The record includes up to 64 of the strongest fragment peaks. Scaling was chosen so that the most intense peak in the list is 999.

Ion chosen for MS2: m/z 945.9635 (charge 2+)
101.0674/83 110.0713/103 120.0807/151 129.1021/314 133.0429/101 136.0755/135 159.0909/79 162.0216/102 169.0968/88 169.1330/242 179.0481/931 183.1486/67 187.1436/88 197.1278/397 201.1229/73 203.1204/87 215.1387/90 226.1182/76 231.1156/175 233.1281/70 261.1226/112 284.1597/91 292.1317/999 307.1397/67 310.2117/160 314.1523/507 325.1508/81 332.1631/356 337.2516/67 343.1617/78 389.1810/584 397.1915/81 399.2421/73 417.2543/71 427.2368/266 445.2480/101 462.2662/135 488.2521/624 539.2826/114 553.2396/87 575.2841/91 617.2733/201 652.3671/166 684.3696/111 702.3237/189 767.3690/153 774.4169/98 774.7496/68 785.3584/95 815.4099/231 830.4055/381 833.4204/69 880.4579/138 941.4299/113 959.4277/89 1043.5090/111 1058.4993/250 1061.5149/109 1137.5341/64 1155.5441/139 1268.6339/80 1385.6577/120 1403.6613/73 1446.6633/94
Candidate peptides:
1) VMTIPYQPMPASSPVIC(cam), confident, 99%
Mods: carbamidomethylation on C17 | Elemental formula: C84H135N19O24S3 | Calculated mass: 1889.9089 Da | Mass error: +1.8 ppm | Matched intensity: 74% | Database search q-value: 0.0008 | Organism: Mus musculus
Fragment annotation: 292.1317 y2 | 179.0481 y1 | 488.2521 y4 | 389.1810 int PYQ | 314.1523 b3-H2O | 197.1278 int PV | 830.4055 y8 | 332.1631 b3 | 427.2368 b4-H2O | 1058.4993 y10 | 169.1330 int PV-CO | 815.4099 b7-H2O | 617.2733 int PYQPM | 231.1156 b2 | 310.2117 int PVI | 136.0755 imm Y | 1385.6577 b13-H2O | 539.2826 int PASSPV | 261.1226 int PY | 1043.5090 b9-H2O | 1061.5149 b9 | 133.0429 imm C(cam) | 445.2480 b4 | 1446.6633 y13 | 284.1597 int SPV | 575.2841 y5 | 215.1387 int TI | 187.1436 int TI-CO | 169.0968 int PA | 203.1204 a2 | 397.1915 int PMPA | 343.1617 int PASS | 226.1182 int QP | 1403.6613 b13 | 417.2543 a4 | 233.1281 int PY-CO | 833.4204 b7

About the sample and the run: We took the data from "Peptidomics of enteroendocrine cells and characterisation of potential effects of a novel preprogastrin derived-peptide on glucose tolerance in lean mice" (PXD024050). Sample species: Mus musculus. Prep note: protease digestion skipped. Instrument = Q Exactive.